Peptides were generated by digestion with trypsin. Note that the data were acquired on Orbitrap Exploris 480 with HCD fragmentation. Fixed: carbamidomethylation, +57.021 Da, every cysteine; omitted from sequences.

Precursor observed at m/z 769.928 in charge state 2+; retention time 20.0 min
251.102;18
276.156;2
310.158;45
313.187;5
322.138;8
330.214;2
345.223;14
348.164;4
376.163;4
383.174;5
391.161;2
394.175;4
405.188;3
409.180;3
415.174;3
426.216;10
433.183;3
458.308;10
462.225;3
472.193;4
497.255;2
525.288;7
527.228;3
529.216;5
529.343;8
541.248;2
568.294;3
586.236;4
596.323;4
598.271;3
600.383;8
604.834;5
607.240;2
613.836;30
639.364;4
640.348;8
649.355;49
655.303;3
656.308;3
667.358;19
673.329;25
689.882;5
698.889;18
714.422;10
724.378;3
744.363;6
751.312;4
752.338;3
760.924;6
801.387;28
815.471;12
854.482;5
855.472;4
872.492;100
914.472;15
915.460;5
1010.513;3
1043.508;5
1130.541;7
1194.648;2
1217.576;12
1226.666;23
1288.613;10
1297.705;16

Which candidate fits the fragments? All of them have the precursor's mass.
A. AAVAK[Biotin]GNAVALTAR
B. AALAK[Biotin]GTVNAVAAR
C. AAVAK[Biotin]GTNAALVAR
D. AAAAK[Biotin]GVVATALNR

The answer is C, AAVAK[Biotin]GTNAALVAR.

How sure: probable, 90%
Interpreted peaks: 345.223 [y3 +VAR] | 458.308 [y4 +L] | 529.343 [y5 +A] | 600.383 [y6 +A] | 714.422 [y7 +N] | 815.471 [y8 +T] | 872.492 [y9 +G] | 1226.666 [y10 +K[Biotin]] | 613.836 [y10++] | 1297.705 [y11 +A] | 649.355 [y11++] | 698.889 [y12++ +V] | 313.187 [b4] | 667.358 [b5 +K[Biotin]] | 724.378 [b6 +G] | 1010.513 [b9 +TNA] | 854.482 [y9-H2O] | 855.472 [y9-NH3] | 604.834 [y10-H2O++] | 640.348 [y11-H2O++] | 689.882 [y12-H2O++] | 639.364 [a5] | 760.924 [parent-H2O++] | 426.216 [internal-AK[Biotin]] | 525.288 [internal-VAK[Biotin]] | 596.323 [internal-AVAK[Biotin]]